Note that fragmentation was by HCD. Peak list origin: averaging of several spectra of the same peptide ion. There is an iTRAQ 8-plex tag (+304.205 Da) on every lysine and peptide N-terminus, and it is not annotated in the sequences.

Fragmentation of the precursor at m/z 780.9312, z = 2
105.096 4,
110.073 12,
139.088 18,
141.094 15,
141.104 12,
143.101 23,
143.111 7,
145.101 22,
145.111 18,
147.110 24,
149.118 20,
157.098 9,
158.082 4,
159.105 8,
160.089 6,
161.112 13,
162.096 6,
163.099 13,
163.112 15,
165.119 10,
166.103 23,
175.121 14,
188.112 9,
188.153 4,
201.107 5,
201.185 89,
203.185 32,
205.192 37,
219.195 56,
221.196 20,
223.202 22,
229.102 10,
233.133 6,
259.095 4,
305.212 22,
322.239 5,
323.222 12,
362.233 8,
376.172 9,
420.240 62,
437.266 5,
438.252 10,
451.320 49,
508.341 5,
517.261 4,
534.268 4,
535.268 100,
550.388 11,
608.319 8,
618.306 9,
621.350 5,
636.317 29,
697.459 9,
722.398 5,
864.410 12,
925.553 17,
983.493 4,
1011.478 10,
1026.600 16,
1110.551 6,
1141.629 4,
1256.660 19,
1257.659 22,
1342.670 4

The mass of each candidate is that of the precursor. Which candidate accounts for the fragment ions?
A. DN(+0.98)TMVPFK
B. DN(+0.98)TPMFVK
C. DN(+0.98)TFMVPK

Which one? B, DN(+0.98)TPMFVK. Matched b and y ions: 8 for A, 12 for B and 8 for C.

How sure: secure, 99%
Fragment matches: [(535.27, "b2"), (420.24, "b1"), (451.32, "y1"), (636.32, "b3"), (305.21, "tag ion"), (925.55, "y5"), (1026.60, "y6"), (864.41, "b5"), (550.39, "y2"), (1011.48, "b6"), (618.31, "b3-H2O"), (376.17, "PMF internal"), (697.46, "y3"), (608.32, "a3"), (1110.55, "b7"), (1141.63, "y7"), (983.49, "a6"), (517.26, "b2-H2O")]